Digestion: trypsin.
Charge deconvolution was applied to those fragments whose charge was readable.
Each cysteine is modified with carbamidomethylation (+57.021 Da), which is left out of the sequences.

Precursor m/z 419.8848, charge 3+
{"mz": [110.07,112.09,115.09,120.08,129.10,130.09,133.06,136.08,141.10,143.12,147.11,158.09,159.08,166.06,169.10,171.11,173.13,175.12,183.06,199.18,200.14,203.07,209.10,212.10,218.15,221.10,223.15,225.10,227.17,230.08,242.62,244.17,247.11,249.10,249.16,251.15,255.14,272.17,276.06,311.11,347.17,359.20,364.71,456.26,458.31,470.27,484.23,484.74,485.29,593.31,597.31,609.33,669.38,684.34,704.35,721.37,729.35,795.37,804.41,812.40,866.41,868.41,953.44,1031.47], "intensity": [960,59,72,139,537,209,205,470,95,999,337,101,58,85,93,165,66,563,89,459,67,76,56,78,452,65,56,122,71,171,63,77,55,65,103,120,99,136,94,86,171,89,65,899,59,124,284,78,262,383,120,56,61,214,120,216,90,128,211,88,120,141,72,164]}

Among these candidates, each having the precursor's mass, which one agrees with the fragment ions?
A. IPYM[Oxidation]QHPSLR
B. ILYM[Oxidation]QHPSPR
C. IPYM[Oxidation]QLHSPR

B, namely ILYM[Oxidation]QHPSPR.

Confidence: 99%
Matched peaks:
110.07 Imm-H
112.09 Imm-R-17
136.08 Imm-Y
158.09 y1-17
175.12 y1
199.18 a2
227.17 b2
255.14 y2-17
272.17 y2
311.11 internal YM[Oxidation]
359.20 y3
456.26 y4
593.31 y5
704.35 y6-17
721.37 y6
804.41 y7-64
868.41 y7
1031.47 y8